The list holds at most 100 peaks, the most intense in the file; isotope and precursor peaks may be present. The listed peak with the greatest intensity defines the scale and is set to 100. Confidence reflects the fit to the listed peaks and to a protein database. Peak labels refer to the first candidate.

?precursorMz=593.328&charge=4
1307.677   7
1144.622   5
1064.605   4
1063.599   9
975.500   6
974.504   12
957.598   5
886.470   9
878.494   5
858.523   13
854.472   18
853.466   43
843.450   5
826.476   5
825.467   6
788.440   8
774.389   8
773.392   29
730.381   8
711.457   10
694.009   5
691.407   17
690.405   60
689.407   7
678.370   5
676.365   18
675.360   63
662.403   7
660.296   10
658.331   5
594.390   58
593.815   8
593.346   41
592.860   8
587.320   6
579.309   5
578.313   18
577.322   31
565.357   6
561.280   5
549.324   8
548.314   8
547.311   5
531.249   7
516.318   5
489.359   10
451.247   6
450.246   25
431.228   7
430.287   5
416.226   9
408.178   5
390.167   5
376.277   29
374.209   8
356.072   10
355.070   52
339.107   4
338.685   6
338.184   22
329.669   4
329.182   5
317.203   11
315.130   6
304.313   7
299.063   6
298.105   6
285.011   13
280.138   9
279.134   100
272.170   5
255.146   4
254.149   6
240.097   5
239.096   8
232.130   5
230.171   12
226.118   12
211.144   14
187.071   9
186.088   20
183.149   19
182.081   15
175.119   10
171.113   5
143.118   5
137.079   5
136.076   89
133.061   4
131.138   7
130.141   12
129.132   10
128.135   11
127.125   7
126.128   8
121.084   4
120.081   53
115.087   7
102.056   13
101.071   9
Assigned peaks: imm(Y) at 136.076 | y6 at 675.360 | b4 at 690.405 | imm(F) at 120.081 | b5 at 853.466 | b3 at 577.322 | y4 at 450.246 | y6++ at 338.184 | int QG at 186.088 | int PL-CO at 183.149 | y5 at 578.313 | b5 13C at 854.472 | y6 13C at 676.365 | b4 13C at 691.407 | int PL at 211.144 | imm(E) at 102.056 | tag ion at 230.171 | tag reporter at 130.141 | y9 at 974.504 | int PQ at 226.118 | b1 at 317.203 | tag reporter at 128.135 | tag reporter at 129.132 | y1 at 175.119 | int GE at 187.071 | imm(Q) at 101.071 | b7 at 1063.599 | y7 at 788.440 | a3 at 549.324 | tag reporter at 126.128 | int PYL at 374.209 | tag reporter at 131.138 | y12 at 1307.677 | int PLYG at 431.228 | tag reporter at 127.125 | y6++ 13C at 338.685 | y9 13C at 975.500 | y4 13C at 451.247 | imm(Y) 13C at 137.079 | y11 at 1144.622 | y5-NH3 at 561.280 | int GL-CO at 143.118 | int GL at 171.113 | y6-NH3 at 658.331 | b7 13C at 1064.605 | imm(F) 13C at 121.084 | y6-NH3++ at 329.669
Top candidate: [TMT6plex]-SPYLYPLYGLGELPQGFAR, probability 90%
Modifications: a TMT 6/10/11-plex tag on the N-terminus | Cleavages seen: 12 of 18 | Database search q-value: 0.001 | Neutral mass: 2369.283 Da | Order not fixed by the main ion series: P2-Y3, P6-L7, G9-L10, G11-E12, G16-A18

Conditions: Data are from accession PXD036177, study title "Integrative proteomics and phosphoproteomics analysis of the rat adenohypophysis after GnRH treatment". The sample is from Rattus norvegicus. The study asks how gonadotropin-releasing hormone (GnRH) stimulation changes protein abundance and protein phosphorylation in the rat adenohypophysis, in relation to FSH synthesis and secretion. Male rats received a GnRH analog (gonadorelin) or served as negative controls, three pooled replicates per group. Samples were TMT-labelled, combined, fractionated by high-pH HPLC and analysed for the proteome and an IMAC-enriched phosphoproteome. Recorded for this sample: material: adenohypophysis; multiplexed conditions: negative control and GnRH (gonadorelin) treated. Digestion of the proteins employed trypsin. MS instrument: Q Exactive HF | fragmentation: HCD.